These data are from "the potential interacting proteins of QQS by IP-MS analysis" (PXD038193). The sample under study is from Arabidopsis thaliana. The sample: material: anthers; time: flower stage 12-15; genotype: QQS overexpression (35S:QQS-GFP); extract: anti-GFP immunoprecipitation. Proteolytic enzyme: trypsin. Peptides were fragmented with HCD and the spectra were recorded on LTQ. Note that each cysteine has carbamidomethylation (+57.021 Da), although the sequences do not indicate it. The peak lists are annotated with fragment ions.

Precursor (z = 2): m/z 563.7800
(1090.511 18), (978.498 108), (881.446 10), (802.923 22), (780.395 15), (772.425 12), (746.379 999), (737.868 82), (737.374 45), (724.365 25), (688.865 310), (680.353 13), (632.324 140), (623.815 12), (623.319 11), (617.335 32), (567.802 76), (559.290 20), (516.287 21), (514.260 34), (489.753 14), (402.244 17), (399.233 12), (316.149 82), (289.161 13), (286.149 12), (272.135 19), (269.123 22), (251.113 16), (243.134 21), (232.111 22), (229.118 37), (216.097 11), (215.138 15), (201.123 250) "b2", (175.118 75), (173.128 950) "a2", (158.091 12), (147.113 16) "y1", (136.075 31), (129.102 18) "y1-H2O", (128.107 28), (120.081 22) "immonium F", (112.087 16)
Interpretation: LSNANFDFAK
Est. probability: 0.40
Runners-up: KM(+15.99)NYRGWR - 0.05
Precursor neutral mass: 1125.545 Da
Probably co-isolated: SLDIERPTYTNLNR (3+), giving y1 175.118, y2 289.161, b3 316.149, y3 402.244, y4 516.287, y5 617.335, y6 780.395, y7 881.446, y8 978.498